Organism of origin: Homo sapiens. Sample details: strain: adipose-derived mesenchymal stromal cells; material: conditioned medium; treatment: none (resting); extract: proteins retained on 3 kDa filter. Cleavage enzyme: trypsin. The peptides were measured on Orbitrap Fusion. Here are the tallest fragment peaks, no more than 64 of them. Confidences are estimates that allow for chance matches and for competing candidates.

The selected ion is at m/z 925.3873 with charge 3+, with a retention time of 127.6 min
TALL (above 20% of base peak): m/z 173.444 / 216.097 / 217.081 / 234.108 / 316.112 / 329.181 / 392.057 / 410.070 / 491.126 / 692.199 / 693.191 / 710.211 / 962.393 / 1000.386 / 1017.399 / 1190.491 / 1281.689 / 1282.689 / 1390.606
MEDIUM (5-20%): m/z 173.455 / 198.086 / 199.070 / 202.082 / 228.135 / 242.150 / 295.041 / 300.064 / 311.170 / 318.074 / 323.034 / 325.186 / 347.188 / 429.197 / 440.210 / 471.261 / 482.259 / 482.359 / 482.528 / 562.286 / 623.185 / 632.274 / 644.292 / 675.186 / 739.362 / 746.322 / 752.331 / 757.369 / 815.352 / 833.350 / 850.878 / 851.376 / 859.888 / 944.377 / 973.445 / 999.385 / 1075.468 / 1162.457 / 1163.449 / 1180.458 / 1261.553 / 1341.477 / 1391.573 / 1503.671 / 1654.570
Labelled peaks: 202.082 (int. NS), 216.097 (y2-H2O), 217.081 (y2-NH3), 228.135 (int. IN), 234.108 (y2), 242.150 (int. LQ), 295.041 (a2), 316.112 (int. DAE), 323.034 (b2), 329.181 (y3-H2O), 347.188 (y3), 392.057 (b3-H2O), 410.070 (b3), 429.197 (int. EIDA), 471.261 (int. PPLY), 491.126 (b4-H2O), 562.286 (y5), 623.185 (b5), 632.274 (int. PPLYC(+58.01)), 692.199 (b6-H2O), 693.191 (b6-NH3), 710.211 (b6), 973.445 (y9-NH3), 999.385 (b9-H2O), 1000.386 (b9-NH3), 1017.399 (b9), 1162.457 (b10-H2O), 1163.449 (b10-NH3), 1180.458 (b10), 1341.477 (b11), 1654.570 (b14-NH3)
Peptide: C(+58.01)C(+58.01)SVNSPPLYC(+58.01)NSEIDAEINTLQS (fairly confident, 90%)
PTMs: carboxymethylation on C1, carboxymethylation on C2 and carboxymethylation on C11
Elemental formula: C113H176N28O47S3
Monoisotopic mass: 2773.1405 Da
Matched intensity: 57%
Backbone bonds with an ion: 10 of 23
Species: Bos taurus
Observed mass: 2773.140 Da